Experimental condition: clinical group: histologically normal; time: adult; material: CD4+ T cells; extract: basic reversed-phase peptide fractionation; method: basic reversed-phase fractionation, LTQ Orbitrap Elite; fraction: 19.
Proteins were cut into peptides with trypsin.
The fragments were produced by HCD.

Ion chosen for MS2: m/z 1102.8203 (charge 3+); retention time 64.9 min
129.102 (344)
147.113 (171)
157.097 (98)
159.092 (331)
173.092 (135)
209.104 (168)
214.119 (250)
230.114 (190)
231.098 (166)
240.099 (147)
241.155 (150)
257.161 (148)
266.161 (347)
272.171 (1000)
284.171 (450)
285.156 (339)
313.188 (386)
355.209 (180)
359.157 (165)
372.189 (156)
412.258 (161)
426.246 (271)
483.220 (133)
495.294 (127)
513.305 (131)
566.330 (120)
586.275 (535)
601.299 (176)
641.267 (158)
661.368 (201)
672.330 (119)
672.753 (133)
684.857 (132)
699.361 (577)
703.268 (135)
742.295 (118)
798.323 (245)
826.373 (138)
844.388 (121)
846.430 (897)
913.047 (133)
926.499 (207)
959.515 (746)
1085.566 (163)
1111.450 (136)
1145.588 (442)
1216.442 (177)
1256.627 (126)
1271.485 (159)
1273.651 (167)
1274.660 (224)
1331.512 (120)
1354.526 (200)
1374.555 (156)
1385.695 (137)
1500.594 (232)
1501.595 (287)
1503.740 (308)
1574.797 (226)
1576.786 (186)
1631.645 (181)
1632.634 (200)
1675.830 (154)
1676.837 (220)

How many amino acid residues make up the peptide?
Peptide length = 27 residues.

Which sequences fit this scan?
1. [Carbamyl]-LQSEC[Carbamidomethyl]HPDTC[Carbamidomethyl]TQMTATEQWIFLC[Carbamidomethyl]AAHK, very high, 99%

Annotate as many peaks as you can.
| m/z | ion |
|---|---|
| 129.102 | a1 |
| 147.113 | y1 |
| 157.097 | b1 |
| 159.092 | imm. W |
| 173.092 | internal-TA |
| 209.104 | internal-AH |
| 230.114 | internal-TQ |
| 231.098 | internal-TE |
| 257.161 | a2 |
| 266.161 | y2-H2O |
| 284.171 | y2 |
| 285.156 | b2 |
| 355.209 | y3 |
| 359.157 | internal-TEQ |
| 372.189 | b3 |
| 426.246 | y4 |
| 483.220 | b4-H2O |
| 586.275 | y5 |
| 699.361 | y6 |
| 703.268 | internal-PDTC[Carbamidomethyl]TQ |
| 798.323 | b6 |
| 846.430 | y7 |
| 959.515 | y8 |
| 1111.450 | b9 |
| 1145.588 | y9 |
| 1256.627 | y10-NH3 |
| 1271.485 | b10 |
| 1273.651 | y10 |
| 1274.660 | y10 isotope |
| 1354.526 | b11-H2O |
| 1500.594 | b12 |
| 1501.595 | b12 isotope |
| 1503.740 | y12 |
| 1675.830 | y14 |
| 1676.837 | y14 isotope |

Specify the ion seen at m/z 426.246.
That peak, m/z 426.246, is y4: the last 4 residues (AAHK), charge 1+.